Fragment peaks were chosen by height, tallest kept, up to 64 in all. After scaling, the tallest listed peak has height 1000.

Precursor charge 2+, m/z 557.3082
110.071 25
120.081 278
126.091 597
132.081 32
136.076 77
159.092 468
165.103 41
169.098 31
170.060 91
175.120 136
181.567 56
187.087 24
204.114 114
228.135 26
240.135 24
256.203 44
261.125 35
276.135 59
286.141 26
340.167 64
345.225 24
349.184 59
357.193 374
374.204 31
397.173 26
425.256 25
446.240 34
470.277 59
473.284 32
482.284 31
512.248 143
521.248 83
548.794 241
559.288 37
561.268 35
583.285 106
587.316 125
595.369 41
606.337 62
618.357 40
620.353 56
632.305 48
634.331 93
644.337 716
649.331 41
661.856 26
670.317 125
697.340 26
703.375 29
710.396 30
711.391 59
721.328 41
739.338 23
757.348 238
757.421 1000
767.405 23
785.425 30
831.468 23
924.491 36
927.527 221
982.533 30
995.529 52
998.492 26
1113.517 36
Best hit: WK[Acetyl]IGPSVER
Match confidence: 99%
Alternatives: -
Intensity explained: 59%
Bond coverage: 5 of 8
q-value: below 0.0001
Protein match: Altered inheritance of mitochondria protein 9, mitochondrial (AIM9, P40053)
Taxon: Saccharomyces cerevisiae
Measured neutral mass: 1112.602 Da
Order not shown by the fragments: P5-E8
What each peak is: 126.091 = immonium K(ac)-17; 159.092 = immonium W; 175.120 = y(1); 340.167 = b(2)-17; 357.193 = b(2); 470.277 = b(3); 548.794 = parent-17^2; 587.316 = y(5); 606.337 = b(5)-18; 644.337 = y(6); 757.421 = y(7); 927.527 = y(8)

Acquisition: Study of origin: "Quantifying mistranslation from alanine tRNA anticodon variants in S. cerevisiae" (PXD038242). Organism(s): Saccharomyces cerevisiae. Sample details: material: cells; medium: medium lacking leucine and uracil. Digestion of the proteins employed trypsin. Data were collected with HCD fragmentation on Orbitrap Eclipse.